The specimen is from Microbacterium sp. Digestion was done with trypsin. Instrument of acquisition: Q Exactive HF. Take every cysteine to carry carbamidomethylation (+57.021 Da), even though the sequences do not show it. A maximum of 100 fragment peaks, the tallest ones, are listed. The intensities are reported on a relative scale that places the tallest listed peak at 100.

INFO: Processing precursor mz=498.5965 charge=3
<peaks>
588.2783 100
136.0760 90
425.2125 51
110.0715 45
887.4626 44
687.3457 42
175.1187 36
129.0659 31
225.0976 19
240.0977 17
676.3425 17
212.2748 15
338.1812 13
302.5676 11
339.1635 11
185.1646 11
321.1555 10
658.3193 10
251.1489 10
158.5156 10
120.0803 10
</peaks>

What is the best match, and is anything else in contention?
#1 EQVIHSLVYSYR - 0.99

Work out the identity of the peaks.
mz,ion
110.0715,imm(H)
136.0760,imm(Y)
175.1187,y1
225.0976,int(HS)
240.0977,b2-18
251.1489,int(IH)
321.1555,y2-17
338.1812,y2
339.1635,b3-18
425.2125,y3
588.2783,y4
676.3425,b6-18
687.3457,y5
887.4626,y7